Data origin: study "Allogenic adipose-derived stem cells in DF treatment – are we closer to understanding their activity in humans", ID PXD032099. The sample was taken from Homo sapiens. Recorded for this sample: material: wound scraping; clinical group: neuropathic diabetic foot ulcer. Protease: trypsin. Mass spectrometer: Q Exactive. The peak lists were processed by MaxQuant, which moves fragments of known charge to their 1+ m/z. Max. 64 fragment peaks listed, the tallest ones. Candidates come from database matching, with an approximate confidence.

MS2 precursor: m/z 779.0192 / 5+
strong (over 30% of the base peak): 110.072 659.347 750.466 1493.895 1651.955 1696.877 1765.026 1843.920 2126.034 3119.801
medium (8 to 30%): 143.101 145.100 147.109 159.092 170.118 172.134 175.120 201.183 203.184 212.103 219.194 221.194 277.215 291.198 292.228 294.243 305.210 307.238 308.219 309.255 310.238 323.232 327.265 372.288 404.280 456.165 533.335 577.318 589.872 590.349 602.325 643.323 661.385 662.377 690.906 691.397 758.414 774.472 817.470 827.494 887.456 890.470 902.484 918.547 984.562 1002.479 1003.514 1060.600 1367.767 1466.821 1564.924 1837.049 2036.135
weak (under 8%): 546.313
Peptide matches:
- [iTRAQ8plex]-VADALTNAVAHVDDM[Oxidation]PNALSALSDLHAHK[iTRAQ8plex]LR at M+1, 0.90
- [iTRAQ8plex]-VADALTNAVAHVDDM[Oxidation]PN[Deamidated]ALSALSDLHAHK[iTRAQ8plex]LR, 0.05
Modified residues: an iTRAQ 8-plex tag on the N-terminus, oxidation on M15 and an iTRAQ 8-plex tag on K29
Monoisotopic mass: 3889.0730 Da
Backbone bonds with an ion: 19 of 30
Protein's organism: Homo sapiens
Stretches of unproven order: A2-D3, T6-A8, V9-A10, P16-N17, S23-D24, H26-L30
Peak labels for the first candidate:
- y1, 175.120
- y6 2+, 533.335
- y7 2+, 589.872
- y9 2+, 690.906
- y10, 1493.895
- y11, 1564.924
- y12, 1651.955
- y13, 1765.026
- y14 2+, 918.547
- y21 3+, 887.456
- b1, 404.280
- b3, 590.349
- b4, 661.385
- b5, 774.472
- b8, 1060.600
- b11, 1367.767
- b12, 1466.821
- b14, 1696.877
- b15, 1843.920
- b18, 2126.034
- y12-H2O 2+, 817.470
- PN internal, 212.103
- immonium H, 110.072